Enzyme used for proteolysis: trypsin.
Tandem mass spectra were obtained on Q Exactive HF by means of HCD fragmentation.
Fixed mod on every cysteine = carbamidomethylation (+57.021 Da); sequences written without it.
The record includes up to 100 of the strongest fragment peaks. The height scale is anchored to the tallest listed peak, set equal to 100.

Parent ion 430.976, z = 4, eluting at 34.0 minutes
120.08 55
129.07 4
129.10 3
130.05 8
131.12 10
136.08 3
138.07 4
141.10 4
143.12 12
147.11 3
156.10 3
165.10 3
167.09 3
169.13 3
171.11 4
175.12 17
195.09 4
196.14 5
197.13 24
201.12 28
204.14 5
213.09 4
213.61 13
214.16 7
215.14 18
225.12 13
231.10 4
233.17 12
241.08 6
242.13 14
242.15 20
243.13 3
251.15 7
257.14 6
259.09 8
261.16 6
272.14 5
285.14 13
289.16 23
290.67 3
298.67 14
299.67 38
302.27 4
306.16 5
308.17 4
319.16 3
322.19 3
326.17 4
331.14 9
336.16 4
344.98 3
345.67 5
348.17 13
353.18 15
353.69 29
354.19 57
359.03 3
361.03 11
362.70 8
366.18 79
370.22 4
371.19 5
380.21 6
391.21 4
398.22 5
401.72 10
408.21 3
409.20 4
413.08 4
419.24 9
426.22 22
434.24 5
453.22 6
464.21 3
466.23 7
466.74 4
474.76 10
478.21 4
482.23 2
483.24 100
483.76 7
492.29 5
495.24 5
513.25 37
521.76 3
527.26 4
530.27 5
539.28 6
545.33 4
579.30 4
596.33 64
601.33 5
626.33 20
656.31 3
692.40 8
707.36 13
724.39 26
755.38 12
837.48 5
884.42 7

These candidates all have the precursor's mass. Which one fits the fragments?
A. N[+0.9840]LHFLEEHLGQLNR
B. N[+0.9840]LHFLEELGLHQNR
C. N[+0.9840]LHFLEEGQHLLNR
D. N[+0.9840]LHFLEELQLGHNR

D, which is N[+0.9840]LHFLEELQLGHNR.

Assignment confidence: 98%
Assignments: 175.12 is y1, 289.16 is y2, 426.22 is y3, 213.61 is y3(2+), 483.24 is y4, 242.13 is y4(2+), 596.33 is y5, 298.67 is y5(2+), 724.39 is y6, 362.70 is y6(2+), 837.48 is y7, 419.24 is y7(2+), 483.76 is y8(2+), 366.18 is b3, 513.25 is b4, 626.33 is b5, 755.38 is b6, 884.42 is b7, 272.14 is y2-NH3, 409.20 is y3-NH3, 579.30 is y5-NH3, 707.36 is y6-NH3, 354.19 is y6-NH3(2+), 474.76 is y8-H2O(2+), 539.28 is y9-H2O(2+), 348.17 is b3-H2O, 495.24 is b4-H2O, 201.12 is a2, 143.12 is LG-CO internal, 167.09 is GH-CO internal, 171.11 is LG internal, 195.09 is GH internal, 214.16 is LQ-CO internal, 215.14 is LE-CO internal, 225.12 is LE-H2O internal, 231.10 is EE-CO internal, 233.17 is FL-CO internal, 241.08 is EE-H2O internal, 242.15 is LQ internal, 243.13 is LE internal, 251.15 is LH internal, 257.14 is HF-CO internal, 259.09 is EE internal, 261.16 is FL internal, 285.14 is HF internal, 398.22 is LHF internal, 527.26 is HFLE internal, 120.08 is F immonium